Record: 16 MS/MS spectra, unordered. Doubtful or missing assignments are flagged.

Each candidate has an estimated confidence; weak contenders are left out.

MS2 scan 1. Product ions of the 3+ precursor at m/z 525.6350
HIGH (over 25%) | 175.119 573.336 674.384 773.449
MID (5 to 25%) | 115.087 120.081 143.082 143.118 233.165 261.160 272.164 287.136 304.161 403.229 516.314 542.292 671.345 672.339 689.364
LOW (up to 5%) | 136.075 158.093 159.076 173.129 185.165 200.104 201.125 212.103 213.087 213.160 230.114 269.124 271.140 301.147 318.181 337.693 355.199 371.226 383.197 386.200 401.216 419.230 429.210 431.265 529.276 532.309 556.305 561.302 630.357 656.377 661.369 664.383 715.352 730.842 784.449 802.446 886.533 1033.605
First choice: AAQTGIFLVTGLVER, 99%
Theoretical neutral mass: 1573.8828 Da; Mass error: +0.2 ppm; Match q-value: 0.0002
Peak identities: 175.119 y1 | 304.161 y2 | 403.229 y3 | 516.314 y4 | 573.336 y5 | 674.384 y6 | 337.693 y6^2 | 773.449 y7 | 886.533 y8 | 1033.605 y9 | 143.082 b2 | 271.140 b3 | 429.210 b5 | 542.292 b6 | 689.364 b7 | 802.446 b8 | 158.093 y1-17 | 287.136 y2-17 | 386.200 y3-17 | 556.305 y5-17 | 656.377 y6-18 | 671.345 b7-18 | 672.339 b7-17 | 115.087 a2 | 401.216 a5 | 661.369 a7 | 159.076 TG internal | 173.129 VT-28 internal | 185.165 LV-28 internal | 200.104 AQ internal | 201.125 VT internal | 212.103 QT-18 internal | 213.160 LV internal | 230.114 QT internal | 233.165 IF-28 internal | 261.160 IF internal | 318.181 GIF internal | 371.226 LVTG internal | 419.230 TGIF internal | 431.265 GIFL internal | 120.081 immonium F

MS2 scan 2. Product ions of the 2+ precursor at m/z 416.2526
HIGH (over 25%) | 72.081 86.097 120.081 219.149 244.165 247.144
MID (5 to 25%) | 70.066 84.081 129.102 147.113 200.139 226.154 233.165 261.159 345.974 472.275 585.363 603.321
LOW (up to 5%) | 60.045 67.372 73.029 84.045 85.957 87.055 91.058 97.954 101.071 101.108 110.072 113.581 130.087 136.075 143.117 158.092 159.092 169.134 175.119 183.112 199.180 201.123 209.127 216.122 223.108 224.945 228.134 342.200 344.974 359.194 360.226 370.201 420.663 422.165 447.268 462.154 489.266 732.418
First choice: VFIIDPK, 99%
Theoretical neutral mass: 830.4902 Da; Mass error: +0.5 ppm; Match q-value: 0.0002
Peak identities: 147.113 y1 | 244.165 y2 | 359.194 y3 | 472.275 y4 | 585.363 y5 | 732.418 y6 | 247.144 b2 | 360.226 b3 | 129.102 y1-18 | 130.087 y1-17 | 226.154 y2-18 | 219.149 a2 | 233.165 FI-28 internal | 261.159 FI internal | 342.200 IID internal | 70.066 immonium P | 72.081 immonium V | 84.081 immonium K-17 | 86.097 immonium L/I | 101.108 immonium K | 120.081 immonium F

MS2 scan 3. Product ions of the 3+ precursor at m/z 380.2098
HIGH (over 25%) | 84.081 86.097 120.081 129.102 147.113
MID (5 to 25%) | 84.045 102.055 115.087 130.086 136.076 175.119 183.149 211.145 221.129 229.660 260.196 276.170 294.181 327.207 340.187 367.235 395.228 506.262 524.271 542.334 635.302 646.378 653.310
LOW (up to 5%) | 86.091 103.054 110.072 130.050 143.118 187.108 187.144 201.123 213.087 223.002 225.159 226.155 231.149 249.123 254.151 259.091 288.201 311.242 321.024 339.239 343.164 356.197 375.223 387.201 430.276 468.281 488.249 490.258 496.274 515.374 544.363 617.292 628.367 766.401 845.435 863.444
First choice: FKPLEETFK, 99%
Theoretical neutral mass: 1137.6070 Da; Mass error: +0.5 ppm; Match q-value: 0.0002
Peak identities: 147.113 y1 | 294.181 y2 | 395.228 y3 | 524.271 y4 | 653.310 y5 | 766.401 y6 | 863.444 y7 | 496.274 y8^2 | 276.170 b2 | 845.435 b7 | 129.102 y1-18 | 130.086 y1-17 | 506.262 y4-18 | 635.302 y5-18 | 356.197 b3-17 | 488.249 b8-17^2 | 183.149 PL-28 internal | 211.145 PL internal | 221.129 TF-28 internal | 226.155 KP internal | 249.123 TF internal | 259.091 EE internal | 339.239 KPL internal | 340.187 PLE internal | 468.281 KPLE internal | 84.045 immonium E-18 | 84.081 immonium K-17 | 86.097 immonium L/I | 102.055 immonium E | 120.081 immonium F

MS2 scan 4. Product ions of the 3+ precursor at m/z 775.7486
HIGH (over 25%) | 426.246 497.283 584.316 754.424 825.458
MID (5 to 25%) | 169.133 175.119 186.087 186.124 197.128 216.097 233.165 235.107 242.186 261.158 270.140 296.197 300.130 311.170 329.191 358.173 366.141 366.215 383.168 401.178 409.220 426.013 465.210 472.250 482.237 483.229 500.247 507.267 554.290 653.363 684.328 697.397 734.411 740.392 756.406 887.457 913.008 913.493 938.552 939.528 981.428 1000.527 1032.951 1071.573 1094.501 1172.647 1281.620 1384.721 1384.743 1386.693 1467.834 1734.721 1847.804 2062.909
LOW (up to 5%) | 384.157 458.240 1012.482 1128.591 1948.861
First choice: ANNTVN(deam)GGKPVVSFIAGISAPPGR selected as M+1, 90%
Theoretical neutral mass: 2323.2284 Da
Peak identities: 175.119 y1 | 329.191 y3 | 426.246 y4 | 497.283 y5 | 584.316 y6 | 697.397 y7 | 754.424 y8 | 825.458 y9 | 1172.647 y12 | 1467.834 y15 | 913.008 y19^2 | 186.087 b2 | 300.130 b3 | 401.178 b4 | 500.247 b5 | 1386.693 b14 | 409.220 y4-17 | 383.168 b4-18 | 482.237 b5-18 | 472.250 a5 | 169.133 PV-28 internal | 186.124 GK internal | 197.128 PV internal | 216.097 NT internal | 233.165 FI-28 internal | 235.107 SF internal | 261.158 FI internal | 296.197 PVV internal | 358.173 N(deam)GGK internal

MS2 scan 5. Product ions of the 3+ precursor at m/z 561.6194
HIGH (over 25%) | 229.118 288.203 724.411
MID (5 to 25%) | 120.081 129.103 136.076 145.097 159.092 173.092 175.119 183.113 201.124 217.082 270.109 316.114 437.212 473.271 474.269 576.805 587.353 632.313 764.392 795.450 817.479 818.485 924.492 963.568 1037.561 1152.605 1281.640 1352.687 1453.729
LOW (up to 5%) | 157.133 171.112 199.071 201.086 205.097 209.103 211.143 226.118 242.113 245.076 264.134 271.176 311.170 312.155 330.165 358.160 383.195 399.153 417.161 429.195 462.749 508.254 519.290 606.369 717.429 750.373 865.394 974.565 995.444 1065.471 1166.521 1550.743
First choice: LDTAEDLEAHIADLR selected as M+1, 99%
Theoretical neutral mass: 1680.8319 Da; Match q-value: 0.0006
Peak identities: 175.119 y1 | 288.203 y2 | 474.269 y4 | 587.353 y5 | 724.411 y6 | 795.450 y7 | 924.492 y8 | 462.749 y8^2 | 1037.561 y9 | 519.290 y9^2 | 1152.605 y10 | 576.805 y10^2 | 1281.640 y11 | 1352.687 y12 | 1453.729 y13 | 229.118 b2 | 330.165 b3 | 271.176 y2-17 | 632.313 y11-18^2 | 1550.743 y14-18 | 312.155 b3-18 | 383.195 b4-18 | 201.124 a2 | 145.097 TA-28 internal | 173.092 TA internal | 199.071 DT-18 internal | 201.086 AE internal | 209.103 AH internal | 217.082 DT internal | 245.076 ED internal | 316.114 AED internal | 358.160 EDL internal | 417.161 DTAE internal | 429.195 AEDL internal | 437.212 HIAD internal

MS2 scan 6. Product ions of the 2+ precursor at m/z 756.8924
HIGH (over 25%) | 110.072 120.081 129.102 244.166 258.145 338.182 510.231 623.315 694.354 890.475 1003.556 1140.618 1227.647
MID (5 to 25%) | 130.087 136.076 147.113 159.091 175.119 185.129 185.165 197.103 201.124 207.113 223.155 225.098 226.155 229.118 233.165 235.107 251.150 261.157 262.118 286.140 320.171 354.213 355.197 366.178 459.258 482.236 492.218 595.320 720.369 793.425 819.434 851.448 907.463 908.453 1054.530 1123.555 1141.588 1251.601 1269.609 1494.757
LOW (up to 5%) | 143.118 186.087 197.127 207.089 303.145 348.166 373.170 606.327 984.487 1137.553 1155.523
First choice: (cam)-DLSHLAVNFSQPK, 60%; or D(cam)LSHLAVNFSQPK, 10%
Too few site-determining ions to place the modification firmly.
Peak identities (first sequence): 147.113 y1 | 244.166 y2 | 459.258 y4 | 606.327 y5 | 720.369 y6 | 819.434 y7 | 890.475 y8 | 1003.556 y9 | 1140.618 y10 | 1227.647 y11 | 286.140 b2 | 373.170 b3 | 510.231 b4 | 623.315 b5 | 694.354 b6 | 793.425 b7 | 907.463 b8 | 1054.530 b9 | 1269.609 b11 | 129.102 y1-18 | 130.087 y1-17 | 226.155 y2-18 | 354.213 y3-18 | 355.197 y3-17 | 492.218 b4-18 | 1123.555 b10-18 | 1251.601 b11-18 | 258.145 a2 | 482.236 a4 | 595.320 a5 | 185.129 LA internal | 197.103 SH-28 internal | 201.124 LS internal | 207.089 SH-18 internal | 207.113 FS-28 internal | 223.155 HL-28 internal | 225.098 SH internal | 235.107 FS internal | 251.150 HL internal | 262.118 NF internal | 320.171 LSH-18 internal | 338.182 LSH internal | 110.072 immonium H | 120.081 immonium F

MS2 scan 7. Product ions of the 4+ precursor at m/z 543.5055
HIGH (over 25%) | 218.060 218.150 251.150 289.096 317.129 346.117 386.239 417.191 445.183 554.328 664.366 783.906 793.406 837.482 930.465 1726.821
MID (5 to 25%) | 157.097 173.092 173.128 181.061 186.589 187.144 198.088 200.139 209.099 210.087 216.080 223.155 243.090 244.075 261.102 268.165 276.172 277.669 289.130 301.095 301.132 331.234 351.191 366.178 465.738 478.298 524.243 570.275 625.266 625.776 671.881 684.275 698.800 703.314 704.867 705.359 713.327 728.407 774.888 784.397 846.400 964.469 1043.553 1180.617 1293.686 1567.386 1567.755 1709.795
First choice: (cam)-AC(cam)GVC(cam)GTDLHIHEGEFIAK, 90%
Theoretical neutral mass: 2169.9936 Da; Mass error: -0.3 ppm; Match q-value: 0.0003
Peak identities: 218.150 y2 | 331.234 y3 | 478.298 y4 | 664.366 y6 | 793.406 y7 | 930.465 y8 | 465.738 y8^2 | 1043.553 y9 | 1180.617 y10 | 1293.686 y11 | 704.867 y12^2 | 783.906 y14^2 | 1726.821 y15 | 289.096 b2 | 346.117 b3 | 445.183 b4 | 200.139 y2-18 | 774.888 y14-18^2 | 1709.795 y15-17 | 261.102 a2 | 417.191 a4 | 157.097 GV internal | 218.060 C(cam)G internal | 223.155 LH-28 internal | 251.150 LH internal | 317.129 C(cam)GV internal | 366.178 DLH internal

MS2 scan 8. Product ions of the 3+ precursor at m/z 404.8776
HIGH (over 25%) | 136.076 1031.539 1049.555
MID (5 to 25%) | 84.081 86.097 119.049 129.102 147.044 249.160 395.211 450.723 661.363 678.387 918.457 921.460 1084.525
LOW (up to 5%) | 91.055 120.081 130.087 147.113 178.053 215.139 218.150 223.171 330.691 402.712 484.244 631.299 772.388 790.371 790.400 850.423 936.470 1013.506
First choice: YLEELLPVAK and a calcium ion in place of two protons (+37.947 Da), position not fixed by the fragments, 40%
Peak identities: 147.113 y1 | 218.150 y2 | 936.470 y8 | 1049.555 y9 | 129.102 y1-18 | 130.087 y1-17 | 790.400 y7-17 | 395.211 y7-18^2 | 918.457 y8-18 | 1031.539 y9-18 | 249.160 a2 | 84.081 immonium K-17 | 86.097 immonium L/I | 136.076 immonium Y

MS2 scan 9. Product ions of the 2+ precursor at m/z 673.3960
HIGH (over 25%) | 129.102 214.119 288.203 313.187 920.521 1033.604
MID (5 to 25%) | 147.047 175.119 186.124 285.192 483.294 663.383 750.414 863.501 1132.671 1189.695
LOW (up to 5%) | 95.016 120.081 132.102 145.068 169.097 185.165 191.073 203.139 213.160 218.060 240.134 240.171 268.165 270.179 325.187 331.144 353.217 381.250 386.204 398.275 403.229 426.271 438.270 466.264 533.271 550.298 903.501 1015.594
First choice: (cam)-VGVIGLSLFDLR, 85%
Theoretical neutral mass: 1344.7765 Da; Mass error: +0.7 ppm; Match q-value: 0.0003
Peak identities: 175.119 y1 | 288.203 y2 | 403.229 y3 | 550.298 y4 | 663.383 y5 | 750.414 y6 | 863.501 y7 | 920.521 y8 | 1033.604 y9 | 1132.671 y10 | 1189.695 y11 | 214.119 b2 | 313.187 b3 | 426.271 b4 | 483.294 b5 | 386.204 y3-17 | 533.271 y4-17 | 903.501 y8-17 | 1015.594 y9-18 | 129.102 a1 | 186.124 a2 | 285.192 a3 | 398.275 a4 | 185.165 VI-28 internal | 213.160 VI internal | 120.081 immonium F

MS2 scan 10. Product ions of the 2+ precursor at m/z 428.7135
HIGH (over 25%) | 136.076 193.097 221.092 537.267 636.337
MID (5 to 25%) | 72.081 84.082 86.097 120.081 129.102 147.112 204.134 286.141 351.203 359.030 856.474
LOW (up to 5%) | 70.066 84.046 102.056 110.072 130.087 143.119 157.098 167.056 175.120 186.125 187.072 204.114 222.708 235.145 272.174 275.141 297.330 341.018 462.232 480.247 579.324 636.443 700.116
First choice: GYVGEFGK, 99%
Theoretical neutral mass: 855.4127 Da; Mass error: -0.3 ppm; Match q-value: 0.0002
Peak identities: 147.112 y1 | 204.134 y2 | 351.203 y3 | 480.247 y4 | 537.267 y5 | 636.337 y6 | 221.092 b2 | 129.102 y1-18 | 130.087 y1-17 | 186.125 y2-18 | 462.232 y4-18 | 193.097 a2 | 157.098 VG internal | 187.072 GE internal | 286.141 VGE internal | 72.081 immonium V | 84.046 immonium E-18 | 84.082 immonium K-17 | 102.056 immonium E | 120.081 immonium F | 136.076 immonium Y

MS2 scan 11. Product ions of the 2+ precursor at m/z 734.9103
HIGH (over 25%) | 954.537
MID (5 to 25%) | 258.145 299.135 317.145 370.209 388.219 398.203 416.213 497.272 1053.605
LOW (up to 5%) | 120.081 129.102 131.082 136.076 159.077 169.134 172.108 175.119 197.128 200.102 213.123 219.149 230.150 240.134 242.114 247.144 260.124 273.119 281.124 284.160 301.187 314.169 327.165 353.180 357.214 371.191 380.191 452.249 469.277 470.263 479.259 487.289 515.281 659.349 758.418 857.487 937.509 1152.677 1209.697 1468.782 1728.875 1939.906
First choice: SATGVVPVVNQIER, 99%
Theoretical neutral mass: 1467.8045 Da; Mass error: +1.0 ppm; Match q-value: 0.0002
Peak identities: 175.119 y1 | 659.349 y5 | 758.418 y6 | 857.487 y7 | 954.537 y8 | 1053.605 y9 | 1152.677 y10 | 1209.697 y11 | 159.077 b2 | 260.124 b3 | 317.145 b4 | 416.213 b5 | 515.281 b6 | 937.509 y8-17 | 242.114 b3-18 | 299.135 b4-18 | 398.203 b5-18 | 497.272 b6-18 | 131.082 a2 | 388.219 a5 | 487.289 a6 | 169.134 VP-28 internal | 197.128 VP internal | 240.134 TGV-18 internal | 258.145 TGV internal | 353.180 QIE-18 internal | 357.214 TGVV internal | 371.191 QIE internal

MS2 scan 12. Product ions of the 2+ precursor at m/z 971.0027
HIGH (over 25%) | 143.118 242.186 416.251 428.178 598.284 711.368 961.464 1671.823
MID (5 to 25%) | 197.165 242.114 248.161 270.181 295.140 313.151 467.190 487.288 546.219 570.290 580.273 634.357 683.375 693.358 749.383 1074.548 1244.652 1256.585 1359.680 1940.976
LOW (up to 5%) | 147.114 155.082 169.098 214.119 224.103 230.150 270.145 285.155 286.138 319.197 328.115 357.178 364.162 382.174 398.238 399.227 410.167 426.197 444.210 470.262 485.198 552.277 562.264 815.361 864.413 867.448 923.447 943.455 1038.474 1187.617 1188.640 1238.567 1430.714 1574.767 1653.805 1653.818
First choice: (cam)-LVPGSADGLIPDDFAPATK, 75%
Peak identities: 147.114 y1 | 248.161 y2 | 319.197 y3 | 416.251 y4 | 487.288 y5 | 634.357 y6 | 749.383 y7 | 864.413 y8 | 961.464 y9 | 1074.548 y10 | 1244.652 y12 | 1359.680 y13 | 1430.714 y14 | 1574.767 y16 | 1671.823 y17 | 270.181 b2 | 230.150 y2-18 | 398.238 y4-18 | 399.227 y4-17 | 470.262 y5-17 | 943.455 y9-18 | 1653.818 y17-18 | 143.118 a1 | 242.186 a2 | 155.082 PG internal | 169.098 AP internal | 224.103 PGS-18 internal | 242.114 PGS internal | 270.145 PAT internal | 286.138 DGL internal | 313.151 PGSA internal | 328.115 PDD internal | 357.178 ADGL internal | 428.178 PGSAD internal | 485.198 PGSADG internal | 546.219 PDDFA internal

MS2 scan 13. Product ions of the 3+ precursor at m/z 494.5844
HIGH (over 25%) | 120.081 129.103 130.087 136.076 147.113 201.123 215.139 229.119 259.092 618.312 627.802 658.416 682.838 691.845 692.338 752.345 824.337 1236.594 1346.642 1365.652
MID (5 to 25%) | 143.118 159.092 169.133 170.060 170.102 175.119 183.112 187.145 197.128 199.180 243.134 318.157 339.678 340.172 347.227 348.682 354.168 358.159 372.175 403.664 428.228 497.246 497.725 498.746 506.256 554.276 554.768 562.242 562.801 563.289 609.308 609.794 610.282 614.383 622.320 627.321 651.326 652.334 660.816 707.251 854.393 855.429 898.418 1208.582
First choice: VEEIISDPTLSLK plus a calcium ion in place of two protons (+37.947 Da), site not determined, 90%
Peak identities: 147.113 y1 | 347.227 y3 | 658.416 y6 | 898.418 y8 | 506.256 y9^2 | 562.801 y10^2 | 627.321 y11^2 | 691.845 y12^2 | 229.119 b2 | 358.159 b3 | 824.337 b7 | 129.103 y1-18 | 130.087 y1-17 | 497.246 y9-18^2 | 1236.594 y11-17 | 618.312 y11-18^2 | 1365.652 y12-17 | 682.838 y12-18^2 | 201.123 a2 | 187.145 TL-28 internal | 197.128 TL-18 internal | 215.139 TL internal | 243.134 EI internal | 259.092 EE internal | 354.168 EEI-18 internal | 372.175 EEI internal

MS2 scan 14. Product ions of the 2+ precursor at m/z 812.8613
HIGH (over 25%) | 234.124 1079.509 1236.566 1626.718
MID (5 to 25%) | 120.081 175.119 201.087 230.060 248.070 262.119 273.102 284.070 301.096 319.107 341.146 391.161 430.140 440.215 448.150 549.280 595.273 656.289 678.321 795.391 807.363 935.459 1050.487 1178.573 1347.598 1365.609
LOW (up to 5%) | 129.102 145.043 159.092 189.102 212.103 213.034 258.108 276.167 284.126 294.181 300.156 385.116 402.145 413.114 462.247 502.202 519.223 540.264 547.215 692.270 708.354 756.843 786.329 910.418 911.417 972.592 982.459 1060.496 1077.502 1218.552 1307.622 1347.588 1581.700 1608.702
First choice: (carb)-M(ox)GAEVPADSLGDEFK, 75%
Peak identities: 294.181 y2 | 595.273 y5 | 708.354 y6 | 795.391 y7 | 910.418 y8 | 248.070 b2 | 319.107 b3 | 448.150 b4 | 547.215 b5 | 129.102 y1-18 | 1060.496 y10-18 | 230.060 b2-18 | 301.096 b3-18 | 430.140 b4-18 | 519.223 a5 | 120.081 immonium F

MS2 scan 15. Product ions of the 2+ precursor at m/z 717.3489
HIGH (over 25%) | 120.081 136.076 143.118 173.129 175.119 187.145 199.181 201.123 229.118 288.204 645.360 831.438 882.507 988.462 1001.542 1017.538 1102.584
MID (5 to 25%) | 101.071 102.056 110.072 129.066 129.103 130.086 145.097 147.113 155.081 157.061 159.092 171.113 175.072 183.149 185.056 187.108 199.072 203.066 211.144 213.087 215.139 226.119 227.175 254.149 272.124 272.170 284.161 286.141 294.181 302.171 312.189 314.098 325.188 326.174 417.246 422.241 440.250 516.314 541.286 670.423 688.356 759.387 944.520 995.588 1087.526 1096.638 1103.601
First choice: N(deam)SETGLWEVEIR, 98%
Theoretical neutral mass: 1432.6834 Da; Mass error: -0.1 ppm; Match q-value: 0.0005
Peak identities: 175.119 y1 | 288.204 y2 | 417.246 y3 | 516.314 y4 | 645.360 y5 | 831.438 y6 | 944.520 y7 | 1001.542 y8 | 1102.584 y9 | 203.066 b2 | 185.056 b2-18 | 314.098 b3-18 | 175.072 a2 | 102.056 immonium E | 159.092 immonium W

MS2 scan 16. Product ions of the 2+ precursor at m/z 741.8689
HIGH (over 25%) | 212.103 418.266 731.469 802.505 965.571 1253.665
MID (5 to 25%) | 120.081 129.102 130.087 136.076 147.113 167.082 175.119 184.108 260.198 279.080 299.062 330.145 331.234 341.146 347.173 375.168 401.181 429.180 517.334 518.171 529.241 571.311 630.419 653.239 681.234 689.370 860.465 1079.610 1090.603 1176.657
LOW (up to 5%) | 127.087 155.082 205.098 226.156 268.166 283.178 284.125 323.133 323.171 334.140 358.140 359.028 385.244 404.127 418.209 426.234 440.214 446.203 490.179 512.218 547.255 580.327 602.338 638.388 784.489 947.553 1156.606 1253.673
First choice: C(pyrocam)YPNYATLVSALK, 75%
Peak identities: 147.113 y1 | 260.198 y2 | 331.234 y3 | 418.266 y4 | 517.334 y5 | 630.419 y6 | 731.469 y7 | 802.505 y8 | 965.571 y9 | 1079.610 y10 | 1176.657 y11 | 404.127 b3 | 518.171 b4 | 681.234 b5 | 129.102 y1-18 | 130.087 y1-17 | 784.489 y8-18 | 947.553 y9-18 | 580.327 y11-17^2 | 279.080 a2 | 490.179 a4 | 653.239 a5 | 184.108 PN-28 internal | 212.103 PN internal | 375.168 YPN internal | 385.244 ATLV internal | 446.203 PNYA internal | 547.255 PNYAT internal | 136.076 immonium Y

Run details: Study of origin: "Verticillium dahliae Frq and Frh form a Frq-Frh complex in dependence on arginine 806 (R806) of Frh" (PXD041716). Biological source: Verticillium dahliae JR2. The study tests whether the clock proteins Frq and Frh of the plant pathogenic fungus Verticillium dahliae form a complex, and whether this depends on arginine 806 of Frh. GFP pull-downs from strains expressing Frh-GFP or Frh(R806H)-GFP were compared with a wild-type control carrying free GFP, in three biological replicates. Digested with trypsin. Measurements were performed with Q Exactive HF as the instrument. The peak lists were processed by MaxQuant, which moves fragments of known charge to their 1+ m/z.